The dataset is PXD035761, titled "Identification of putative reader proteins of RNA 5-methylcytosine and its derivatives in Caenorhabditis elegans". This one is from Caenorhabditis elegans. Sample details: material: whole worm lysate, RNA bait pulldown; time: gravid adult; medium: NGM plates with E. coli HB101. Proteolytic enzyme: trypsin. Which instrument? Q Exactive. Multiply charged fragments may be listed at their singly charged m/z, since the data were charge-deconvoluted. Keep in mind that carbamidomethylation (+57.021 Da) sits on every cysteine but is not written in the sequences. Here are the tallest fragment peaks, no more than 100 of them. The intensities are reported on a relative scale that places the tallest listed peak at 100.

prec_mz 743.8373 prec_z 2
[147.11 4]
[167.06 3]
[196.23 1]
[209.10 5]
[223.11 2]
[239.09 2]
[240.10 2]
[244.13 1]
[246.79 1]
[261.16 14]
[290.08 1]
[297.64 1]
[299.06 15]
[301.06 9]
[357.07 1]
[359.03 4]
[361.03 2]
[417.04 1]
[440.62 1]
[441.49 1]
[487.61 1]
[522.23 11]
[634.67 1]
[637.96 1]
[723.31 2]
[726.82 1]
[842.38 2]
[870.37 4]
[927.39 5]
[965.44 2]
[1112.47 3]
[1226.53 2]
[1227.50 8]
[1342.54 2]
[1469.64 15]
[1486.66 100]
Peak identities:
1486.66,p+
261.16,y2+
522.23,b4+
927.39,b9+
147.11,y1+
870.37,b8+
1112.47,b11+
842.38,a8+
965.44,y10+
723.31,b7+
1226.53,b12+
244.13,y2-NH3+
Plausible peptides:
1) RSYDGGSFGGQNNK	very strong
Modifications: none
Precursor error: +0.3 ppm
Explained intensity: 65%
From protein: Probable H/ACA ribonucleoprotein complex subunit 1-like protein (garr-1, Q9TYK1)
Organism: Caenorhabditis elegans
Neutral mass: 1485.660 Da
Stretches of unproven order: R1-D4, G5-S7, G10-Q11